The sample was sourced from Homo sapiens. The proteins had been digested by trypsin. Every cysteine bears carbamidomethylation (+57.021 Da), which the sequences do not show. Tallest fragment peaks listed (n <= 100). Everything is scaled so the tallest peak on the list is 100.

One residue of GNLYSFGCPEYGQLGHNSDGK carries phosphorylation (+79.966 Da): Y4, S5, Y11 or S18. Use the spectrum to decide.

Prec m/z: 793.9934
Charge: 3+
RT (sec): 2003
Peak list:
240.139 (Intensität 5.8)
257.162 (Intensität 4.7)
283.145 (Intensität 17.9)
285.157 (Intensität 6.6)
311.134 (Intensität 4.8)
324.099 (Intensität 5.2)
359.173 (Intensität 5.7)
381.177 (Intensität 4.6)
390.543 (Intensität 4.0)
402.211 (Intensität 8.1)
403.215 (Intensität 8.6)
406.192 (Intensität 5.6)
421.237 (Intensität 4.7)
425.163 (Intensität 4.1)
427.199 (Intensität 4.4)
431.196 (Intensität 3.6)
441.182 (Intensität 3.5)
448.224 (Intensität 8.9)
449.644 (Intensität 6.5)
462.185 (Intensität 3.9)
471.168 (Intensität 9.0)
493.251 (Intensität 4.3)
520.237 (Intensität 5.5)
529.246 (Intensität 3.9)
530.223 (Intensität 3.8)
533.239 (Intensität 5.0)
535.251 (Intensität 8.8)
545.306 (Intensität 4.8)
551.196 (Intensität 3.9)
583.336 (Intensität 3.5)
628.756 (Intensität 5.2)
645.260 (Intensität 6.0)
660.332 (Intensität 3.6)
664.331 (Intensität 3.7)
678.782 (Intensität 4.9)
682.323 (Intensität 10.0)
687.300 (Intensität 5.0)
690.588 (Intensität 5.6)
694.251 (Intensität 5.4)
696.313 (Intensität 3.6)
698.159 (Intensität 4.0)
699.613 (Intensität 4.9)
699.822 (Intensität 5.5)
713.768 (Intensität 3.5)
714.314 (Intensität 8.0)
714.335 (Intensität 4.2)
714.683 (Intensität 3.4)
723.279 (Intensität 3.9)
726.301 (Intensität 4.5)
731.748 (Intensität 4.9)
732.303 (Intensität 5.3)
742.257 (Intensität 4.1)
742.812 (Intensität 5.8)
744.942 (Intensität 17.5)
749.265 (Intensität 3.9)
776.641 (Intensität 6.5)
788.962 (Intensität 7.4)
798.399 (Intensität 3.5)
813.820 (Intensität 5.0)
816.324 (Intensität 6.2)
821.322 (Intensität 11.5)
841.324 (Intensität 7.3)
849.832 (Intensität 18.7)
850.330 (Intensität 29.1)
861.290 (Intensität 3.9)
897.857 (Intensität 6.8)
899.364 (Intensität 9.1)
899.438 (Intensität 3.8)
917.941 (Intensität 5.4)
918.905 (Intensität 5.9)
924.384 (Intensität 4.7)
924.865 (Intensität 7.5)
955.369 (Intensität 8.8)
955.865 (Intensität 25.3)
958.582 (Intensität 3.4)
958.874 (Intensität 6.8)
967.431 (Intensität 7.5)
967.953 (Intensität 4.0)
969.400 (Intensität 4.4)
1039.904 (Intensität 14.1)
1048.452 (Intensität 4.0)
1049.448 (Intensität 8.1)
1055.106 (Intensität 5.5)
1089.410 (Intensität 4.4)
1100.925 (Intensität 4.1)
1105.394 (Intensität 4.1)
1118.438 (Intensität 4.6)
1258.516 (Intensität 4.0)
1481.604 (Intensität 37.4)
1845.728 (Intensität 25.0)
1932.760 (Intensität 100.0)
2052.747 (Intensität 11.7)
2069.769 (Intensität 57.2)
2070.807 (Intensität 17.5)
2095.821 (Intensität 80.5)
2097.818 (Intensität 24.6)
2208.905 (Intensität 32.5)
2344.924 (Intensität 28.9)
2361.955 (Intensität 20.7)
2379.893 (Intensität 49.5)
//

The residue carrying it is Y11: GNLYSFGCPEY(+79.97)GQLGHNSDGK. Localization to Y11 is in line with y15(2+) at 849.832, y13 at 1481.604 and y16 at 1845.728; localization to S5 is not. Compatible with y13 at 1481.604, y16 at 1845.728 and y17 at 1932.760: Y11. Not compatible: Y4. Ion(s) y4 at 406.192, y5 at 520.237 and y7 at 714.314: match for Y11, no match for S18.

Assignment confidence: 99%
Peak identities: 1932.760 -> y17; 2095.821 -> y18; 1481.604 -> y13; 2208.905 -> y19; 850.330 -> y15(2+) isotope; 1845.728 -> y16; 849.832 -> y15(2+); 1039.904 -> y18-NH3(2+); 821.322 -> y14(2+); 682.323 -> b6; 899.364 -> b8; 448.224 -> b4; 535.251 -> b5; 714.314 -> y7; 841.324 -> y15-NH3(2+); 285.157 -> b3; 406.192 -> y4; 520.237 -> y5; 732.303 -> y13-H2O(2+); 257.162 -> a3; 431.196 -> b4-NH3